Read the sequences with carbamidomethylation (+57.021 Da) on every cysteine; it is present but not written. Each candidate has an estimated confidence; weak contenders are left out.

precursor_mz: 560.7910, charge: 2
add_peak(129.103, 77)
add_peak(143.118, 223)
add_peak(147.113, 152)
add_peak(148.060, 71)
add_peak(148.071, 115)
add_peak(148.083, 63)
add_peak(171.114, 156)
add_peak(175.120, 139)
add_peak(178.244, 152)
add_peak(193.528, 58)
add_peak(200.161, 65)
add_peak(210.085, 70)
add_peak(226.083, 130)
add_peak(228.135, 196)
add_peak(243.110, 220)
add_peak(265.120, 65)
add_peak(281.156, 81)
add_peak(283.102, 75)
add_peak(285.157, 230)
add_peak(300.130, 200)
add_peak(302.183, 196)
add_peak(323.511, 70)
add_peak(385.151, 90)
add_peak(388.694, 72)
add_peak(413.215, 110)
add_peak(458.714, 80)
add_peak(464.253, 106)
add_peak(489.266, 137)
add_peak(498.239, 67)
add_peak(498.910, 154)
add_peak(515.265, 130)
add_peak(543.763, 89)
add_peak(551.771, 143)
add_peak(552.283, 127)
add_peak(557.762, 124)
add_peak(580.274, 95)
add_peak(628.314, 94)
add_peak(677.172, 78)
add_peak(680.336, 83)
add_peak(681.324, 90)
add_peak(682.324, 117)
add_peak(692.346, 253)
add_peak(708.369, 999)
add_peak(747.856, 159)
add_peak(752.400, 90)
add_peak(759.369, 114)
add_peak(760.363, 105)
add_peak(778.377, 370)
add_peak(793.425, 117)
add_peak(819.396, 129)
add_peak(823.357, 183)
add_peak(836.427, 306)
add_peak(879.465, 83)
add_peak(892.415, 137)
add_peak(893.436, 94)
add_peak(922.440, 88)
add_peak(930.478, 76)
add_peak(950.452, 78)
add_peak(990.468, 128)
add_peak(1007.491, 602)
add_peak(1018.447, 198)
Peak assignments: 175.120 (y1), 464.253 (y4), 281.156 (y5 2+), 708.369 (y6), 836.427 (y7), 1007.491 (y9), 171.114 (b2), 285.157 (b3), 413.215 (b4), 819.396 (y7-NH3), 990.468 (y9-NH3), 143.118 (a2), 552.283 (precursor-NH3 2+), 300.130 (internal GNQ)
Possible sequences:
1. IGNQFPSTTR - 99%
Modifications: none
Calculated monoisotopic mass: 1119.5673 Da
Explained intensity: 39%
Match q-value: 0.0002
Protein match: AMP deaminase (ampd-1, A0A2C9C377)
Protein's organism: Caenorhabditis elegans
Measured neutral mass: 1119.567 Da
Residues the ladder does not order: S7-T9

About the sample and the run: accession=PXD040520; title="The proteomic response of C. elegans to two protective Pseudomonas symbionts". Sample origin: Caenorhabditis elegans. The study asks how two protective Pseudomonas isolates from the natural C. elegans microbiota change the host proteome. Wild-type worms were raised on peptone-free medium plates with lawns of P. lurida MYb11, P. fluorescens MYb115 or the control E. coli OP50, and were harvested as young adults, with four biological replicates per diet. Recorded for this sample: material: whole body; genotype: wild type; treatment: Pseudomonas lurida MYb11; time: 12 h post L4 (young adult); medium: peptone-free medium plates. Protease used: trypsin. Mass spectrometer: Orbitrap Fusion Lumos. Fragmentation method: HCD.